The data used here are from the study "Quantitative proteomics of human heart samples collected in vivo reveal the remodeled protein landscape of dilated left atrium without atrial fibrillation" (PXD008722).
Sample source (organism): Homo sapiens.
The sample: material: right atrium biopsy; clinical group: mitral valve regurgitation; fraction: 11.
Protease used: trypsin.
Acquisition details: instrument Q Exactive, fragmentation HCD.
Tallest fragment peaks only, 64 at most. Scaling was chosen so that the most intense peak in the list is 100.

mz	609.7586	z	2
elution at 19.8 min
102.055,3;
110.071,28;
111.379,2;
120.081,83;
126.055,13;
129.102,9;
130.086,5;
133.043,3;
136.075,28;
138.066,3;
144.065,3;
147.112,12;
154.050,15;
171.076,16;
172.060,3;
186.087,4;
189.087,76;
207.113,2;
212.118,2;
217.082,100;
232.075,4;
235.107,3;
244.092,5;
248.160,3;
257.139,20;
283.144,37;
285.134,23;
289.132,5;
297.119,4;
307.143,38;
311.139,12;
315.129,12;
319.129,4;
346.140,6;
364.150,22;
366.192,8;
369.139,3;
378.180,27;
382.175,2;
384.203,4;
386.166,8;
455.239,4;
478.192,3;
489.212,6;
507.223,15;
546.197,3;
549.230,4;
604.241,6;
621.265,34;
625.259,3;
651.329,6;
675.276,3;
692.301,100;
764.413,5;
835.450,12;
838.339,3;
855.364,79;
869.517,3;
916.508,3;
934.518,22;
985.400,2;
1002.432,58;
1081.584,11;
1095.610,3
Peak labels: y1+ (147.112) | y2+ (307.143) | y3+ (378.180) | y4+ (507.223) | y5+ (621.265) | y5++ (311.139) | y6+ (692.301) | y7+ (855.364) | y8+ (1002.432) | b2+ (217.082) | b3+ (364.150) | y1-H2O+ (129.102) | y1-NH3+ (130.086) | y2-H2O+ (289.132) | y4-H2O+ (489.212) | y5-NH3+ (604.241) | y6-NH3+ (675.276) | y7-NH3+ (838.339) | y8-NH3+ (985.400) | b3-H2O+ (346.140) | a2+ (189.087) | internal AN (186.087) | internal YA-CO (207.113) | internal AC[Carbamidomethyl] (232.075) | internal YA (235.107) | internal NE (244.092) | internal ANE-H2O (297.119) | internal ANE (315.129) | internal FYA (382.175) | internal ANEA (386.166) | internal YANE (478.192) | Imm-E (102.055) | Imm-F (120.081) | Imm-C(cam) (133.043) | Imm-Y (136.075)
Top candidate: SEFYANEAC[Carbamidomethyl]K
ID confidence: 99%
Runners-up: none
Formula: C52H75N13O19S | Matched intensity: 75% | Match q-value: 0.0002 | Measured neutral mass: 1217.503 Da | Order taken from the database: S1-E2
Probable second peptide in the scan: HFVALSTNTTK (2+), giving y2+ (248.160) | b2+ (285.134) | b3+ (384.203) | b4+ (455.239) | y6+ (651.329) | y7+ (764.413) | y8+ (835.450) | y9+ (934.518) | y10+ (1081.584)